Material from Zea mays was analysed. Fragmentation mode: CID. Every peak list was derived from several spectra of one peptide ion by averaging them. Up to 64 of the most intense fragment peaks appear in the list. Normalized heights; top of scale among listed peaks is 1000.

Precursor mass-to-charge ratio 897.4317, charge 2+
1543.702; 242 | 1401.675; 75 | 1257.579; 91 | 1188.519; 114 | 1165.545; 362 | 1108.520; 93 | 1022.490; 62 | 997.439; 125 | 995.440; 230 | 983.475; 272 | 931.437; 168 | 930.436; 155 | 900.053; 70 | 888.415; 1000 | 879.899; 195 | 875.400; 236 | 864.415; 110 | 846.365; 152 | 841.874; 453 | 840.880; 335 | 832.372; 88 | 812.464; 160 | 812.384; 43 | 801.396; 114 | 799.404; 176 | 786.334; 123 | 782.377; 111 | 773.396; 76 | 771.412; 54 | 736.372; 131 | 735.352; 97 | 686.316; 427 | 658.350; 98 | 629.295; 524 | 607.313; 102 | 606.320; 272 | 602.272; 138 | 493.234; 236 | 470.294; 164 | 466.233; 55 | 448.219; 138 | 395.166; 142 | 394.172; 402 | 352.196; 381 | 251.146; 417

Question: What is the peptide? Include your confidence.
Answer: LHTNYGLMEELVSC[Carbamidomethyl]K
Confidence: confident
Could also be: none

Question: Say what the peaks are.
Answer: 394.172 is y3 | 493.234 is y4 | 606.320 is y5 | 735.352 is y6 | 995.440 is y8 | 1108.520 is y9 | 1165.545 is y10 | 1543.702 is y13 | 840.880 is y14²⁺ | 251.146 is b2 | 352.196 is b3 | 466.233 is b4 | 629.295 is b5 | 686.316 is b6 | 799.404 is b7 | 930.436 is b8 | 1188.519 is b10 | 832.372 is y14-NH3²⁺ | 448.219 is b4-H2O | 782.377 is b7-NH3 | 771.412 is a7 | 888.415 is precursor-H2O²⁺ | 607.313 is y5 isotope | 931.437 is b8 isotope

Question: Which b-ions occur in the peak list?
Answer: b2, b3, b4, b5, b6, b7, b8 and b10.